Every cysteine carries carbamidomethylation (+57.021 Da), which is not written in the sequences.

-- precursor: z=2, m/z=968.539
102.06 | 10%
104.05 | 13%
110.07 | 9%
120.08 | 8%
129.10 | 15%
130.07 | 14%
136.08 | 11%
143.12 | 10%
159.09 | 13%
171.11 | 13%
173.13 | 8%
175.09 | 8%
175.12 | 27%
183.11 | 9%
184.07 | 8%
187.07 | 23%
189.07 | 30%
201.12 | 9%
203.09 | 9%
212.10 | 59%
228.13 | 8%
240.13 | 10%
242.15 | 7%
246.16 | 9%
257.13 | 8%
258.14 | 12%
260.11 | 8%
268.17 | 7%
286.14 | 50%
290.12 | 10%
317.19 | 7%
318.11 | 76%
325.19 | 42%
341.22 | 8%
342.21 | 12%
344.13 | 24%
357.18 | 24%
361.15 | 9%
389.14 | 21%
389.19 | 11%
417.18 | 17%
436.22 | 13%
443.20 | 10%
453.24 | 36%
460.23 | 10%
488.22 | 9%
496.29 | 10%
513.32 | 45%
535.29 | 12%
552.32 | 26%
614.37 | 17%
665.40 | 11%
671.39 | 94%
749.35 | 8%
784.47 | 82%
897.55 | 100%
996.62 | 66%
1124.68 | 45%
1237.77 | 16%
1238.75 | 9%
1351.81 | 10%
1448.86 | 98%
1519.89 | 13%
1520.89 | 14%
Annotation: 102.06 is immonium E, 104.05 is immonium M, 143.12 is internal VA-CO, 171.11 is internal VA, 175.12 is y1, 187.07 is internal GE, 189.07 is b2, 212.10 is internal PN, 228.13 is internal NL, 242.15 is internal LQ, 246.16 is y2, 268.17 is internal VAP, 286.14 is internal GEV, 290.12 is a3, 317.19 is y3, 318.11 is b3, 325.19 is internal PNL, 341.22 is internal LQV, 357.18 is internal GEVA, 389.19 is a4, 417.18 is b4, 453.24 is internal PNLQ, 460.23 is a5, 488.22 is b5, 496.29 is y5-NH3, 513.32 is y5, 552.32 is internal PNLQV, 614.37 is y6, 665.40 is internal PNLQVI, 671.39 is y7, 784.47 is y8, 897.55 is y9, 996.62 is y10, 1124.68 is y11, 1237.77 is y12, 1351.81 is y13, 1448.86 is y14, 1519.89 is y15, 1520.89 is y15 13C
Assignment: MGEVAPNLQVILGTPVAAR - 99%
Mods: none | Elemental formula: C85H146N24O25S | Calculated monoisotopic mass: 1935.0612 Da | Bond coverage: 16 of 18 | Organism: Neurospora crassa

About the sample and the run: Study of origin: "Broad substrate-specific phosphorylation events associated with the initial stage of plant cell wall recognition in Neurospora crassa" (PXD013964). The sample derives from Neurospora crassa. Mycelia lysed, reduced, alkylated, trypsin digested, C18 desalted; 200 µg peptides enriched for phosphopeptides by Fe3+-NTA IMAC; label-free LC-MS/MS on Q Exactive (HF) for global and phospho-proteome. Enzymatic digestion was performed using trypsin.